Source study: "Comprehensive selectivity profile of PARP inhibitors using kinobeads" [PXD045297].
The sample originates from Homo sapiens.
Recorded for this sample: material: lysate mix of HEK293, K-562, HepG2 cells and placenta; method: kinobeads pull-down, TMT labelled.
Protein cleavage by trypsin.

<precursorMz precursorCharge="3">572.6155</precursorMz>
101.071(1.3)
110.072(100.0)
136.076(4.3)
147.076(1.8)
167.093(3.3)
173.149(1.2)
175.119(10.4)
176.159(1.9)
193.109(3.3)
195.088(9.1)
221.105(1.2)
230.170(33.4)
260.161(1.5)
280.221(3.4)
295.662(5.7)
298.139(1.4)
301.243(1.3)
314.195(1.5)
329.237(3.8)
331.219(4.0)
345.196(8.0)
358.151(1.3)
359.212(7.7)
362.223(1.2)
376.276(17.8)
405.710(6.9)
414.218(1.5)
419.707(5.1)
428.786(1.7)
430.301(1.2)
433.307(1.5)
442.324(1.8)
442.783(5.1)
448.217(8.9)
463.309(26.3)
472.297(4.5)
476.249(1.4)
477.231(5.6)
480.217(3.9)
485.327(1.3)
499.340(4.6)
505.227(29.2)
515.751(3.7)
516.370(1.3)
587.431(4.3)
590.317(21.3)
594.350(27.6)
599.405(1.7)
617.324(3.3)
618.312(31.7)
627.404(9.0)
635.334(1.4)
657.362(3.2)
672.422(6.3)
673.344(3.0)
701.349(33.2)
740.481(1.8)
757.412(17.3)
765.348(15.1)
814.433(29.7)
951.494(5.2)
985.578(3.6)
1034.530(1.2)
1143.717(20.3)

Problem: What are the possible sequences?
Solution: [TMT6plex]-DC[Carbamidomethyl]IM[Oxidation]HGYMSK[TMT6plex]
Certainty: 99%

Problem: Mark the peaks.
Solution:
376.28  y(1) +K[TMT6plex]
463.31  y(2) +S
594.35  y(3) +M
757.41  y(4) +Y
814.43  y(5) +G
951.49  y(6) +H
476.25  y(6)(2+)
345.20  b(1) +[TMT6plex]-D
505.23  b(2) +C[Carbamidomethyl]
618.31  b(3) +I
765.35  b(4) +M[Oxidation]
480.22  b(6)(2+) +HG
1034.53  y(7)-CH4SO
701.35  b(4)-CH4SO
477.23  a(2)
590.32  a(3)
167.09  HG-CO internal
195.09  HG internal
358.15  HGY internal
110.07  imm H
136.08  imm Y
230.17  whole tag